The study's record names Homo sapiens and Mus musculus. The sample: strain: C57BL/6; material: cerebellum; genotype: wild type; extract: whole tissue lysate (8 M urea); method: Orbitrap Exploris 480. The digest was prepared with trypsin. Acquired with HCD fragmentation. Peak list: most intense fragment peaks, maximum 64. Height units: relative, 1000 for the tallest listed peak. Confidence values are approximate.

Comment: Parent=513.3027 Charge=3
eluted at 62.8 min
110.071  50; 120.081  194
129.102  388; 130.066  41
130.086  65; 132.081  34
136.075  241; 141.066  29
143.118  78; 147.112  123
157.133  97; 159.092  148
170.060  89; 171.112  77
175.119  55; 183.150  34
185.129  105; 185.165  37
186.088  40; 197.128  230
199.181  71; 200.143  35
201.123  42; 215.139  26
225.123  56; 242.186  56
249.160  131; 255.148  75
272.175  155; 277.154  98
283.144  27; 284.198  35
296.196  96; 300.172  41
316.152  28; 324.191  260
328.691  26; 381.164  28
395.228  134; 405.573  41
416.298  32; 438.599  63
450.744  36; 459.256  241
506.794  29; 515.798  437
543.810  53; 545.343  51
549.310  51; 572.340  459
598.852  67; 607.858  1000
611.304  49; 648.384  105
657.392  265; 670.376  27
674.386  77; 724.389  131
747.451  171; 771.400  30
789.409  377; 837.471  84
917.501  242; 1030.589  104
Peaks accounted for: 147.11 [y1], 416.30 [y3], 545.34 [y4], 674.39 [y5], 789.41 [y6], 917.50 [y7], 459.26 [y7²⁺], 1030.59 [y8], 515.80 [y8²⁺], 572.34 [y9²⁺], 607.86 [y10²⁺], 405.57 [y10³⁺], 657.39 [y11²⁺], 438.60 [y11³⁺], 225.12 [b2], 324.19 [b3], 395.23 [b4], 129.10 [y1-H2O], 130.09 [y1-NH3], 242.19 [y2-H2O], 328.69 [y5-H2O²⁺], 771.40 [y6-H2O], 450.74 [y7-NH3²⁺], 506.79 [y8-H2O²⁺], 598.85 [y10-H2O²⁺], 648.38 [y11-H2O²⁺], 197.13 [a2], 296.20 [a3], 143.12 [VA-CO internal], 157.13 [AL-CO internal], 171.11 [VA internal], 185.13 [AL internal], 284.20 [LVA internal]
Top candidate: (-17.03)-QLVALLKDEERLK
Assignment confidence: 0.99
Lower-ranked matches: none
PTMs: cyclisation to pyroglutamate on the N-terminus | Elemental formula: C69H120N18O21 | Precursor error: -0.8 ppm | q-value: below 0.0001 | Stretches of unproven order: Q1-L2, R11-L12